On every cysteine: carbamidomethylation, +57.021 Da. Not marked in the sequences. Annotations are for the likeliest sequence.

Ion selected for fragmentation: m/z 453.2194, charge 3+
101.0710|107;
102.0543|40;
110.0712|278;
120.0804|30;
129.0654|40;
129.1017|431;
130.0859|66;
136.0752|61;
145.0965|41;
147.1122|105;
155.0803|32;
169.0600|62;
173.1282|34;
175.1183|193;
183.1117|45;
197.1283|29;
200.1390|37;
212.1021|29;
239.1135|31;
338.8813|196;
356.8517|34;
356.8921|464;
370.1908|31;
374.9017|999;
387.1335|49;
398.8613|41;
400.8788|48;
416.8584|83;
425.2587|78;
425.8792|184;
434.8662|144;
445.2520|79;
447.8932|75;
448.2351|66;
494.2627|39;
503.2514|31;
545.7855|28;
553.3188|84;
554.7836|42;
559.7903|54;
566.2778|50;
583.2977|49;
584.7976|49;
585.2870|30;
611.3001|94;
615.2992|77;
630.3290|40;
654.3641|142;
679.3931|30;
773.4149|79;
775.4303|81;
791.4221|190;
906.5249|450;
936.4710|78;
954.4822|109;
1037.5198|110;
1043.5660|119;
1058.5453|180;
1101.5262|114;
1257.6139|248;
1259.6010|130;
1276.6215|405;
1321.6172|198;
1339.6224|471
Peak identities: 101.0710 (a1), 110.0712 (immonium H), 136.0752 (immonium Y), 169.0600 (b2-NH3), 175.1183 (y1), 239.1135 (b3-H2O), 387.1335 (b4-NH3), 425.2587 (y3), 553.3188 (y4), 583.2977 (y10-CH4SO^2+), 615.2992 (y10^2+), 654.3641 (y5), 773.4149 (y6-H2O), 791.4221 (y6), 936.4710 (y7-H2O), 954.4822 (y7), 1037.5198 (y8-CH4SO), 1101.5262 (y8)
Proposed peptides:
* QGAM[Oxidation]YHTQHLR - 99%
Elemental formula: C57H88N20O17S
Calculated mass: 1356.6357 Da
Error: +0.5 ppm
Matched intensity: 23%
Bonds covered: 8 of 10
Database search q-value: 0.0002
Measured neutral mass: 1356.636 Da
Residues the ladder does not order: G2-A3, H9-L10

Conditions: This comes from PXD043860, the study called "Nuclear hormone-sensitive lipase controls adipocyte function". The specimen is from Homo sapiens. enzyme=trypsin. The instrument was Q Exactive. Peaks come from MaxQuant's processed lists, in which most multiply charged fragments are given as 1+.